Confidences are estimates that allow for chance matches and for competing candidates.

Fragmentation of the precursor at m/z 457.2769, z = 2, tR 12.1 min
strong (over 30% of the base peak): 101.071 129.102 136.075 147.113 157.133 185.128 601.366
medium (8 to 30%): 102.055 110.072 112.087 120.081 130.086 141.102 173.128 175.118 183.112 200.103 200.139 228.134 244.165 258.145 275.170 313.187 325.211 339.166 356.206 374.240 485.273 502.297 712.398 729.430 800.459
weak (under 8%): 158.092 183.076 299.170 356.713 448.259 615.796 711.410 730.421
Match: LAQVQVQK
Match confidence: 0.99
Modified residues: none
Formula: C40H72N12O12
Calculated mass: 912.5393 Da
Error: -0.0 ppm
Cleavages seen: 7 of 7
Protein match: Exosome complex component 10 (EXOSC10, Q01780)
Location: 726-733
Taxon: Homo sapiens
Observed mass: 912.539 Da
Ions assigned: 101.07 = Q immonium, 129.10 = y1-18, 130.09 = y1-17, 147.11 = y1, 157.13 = a2, 185.13 = b2, 200.10 = int(AQ), 200.14 = int(QV-28), 228.13 = int(QV), 258.15 = y2-17, 275.17 = y2, 299.17 = int(AQV), 313.19 = b3, 374.24 = y3, 485.27 = y4-17, 502.30 = y4, 601.37 = y5, 712.40 = y6-17, 729.43 = y6, 800.46 = y7

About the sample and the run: Derived from Homo sapiens. GFP-Trap pulldown from HEK293T lysates; SDS-PAGE short run, lanes cut into five bands, in-gel reduction, alkylation and trypsin digestion; nano-LC C18 30-min gradient on Q Exactive, top-10 DDA HCD. Conditions of this sample: strain: HEK293T; material: cell lysate; genotype: transient expression of GFP; treatment: GFP bait (control); medium: DMEM with 10% fetal bovine serum; extract: GFP-Trap pulldown. Digested with trypsin. Instrument: Orbitrap Fusion Lumos (fragmentation by HCD).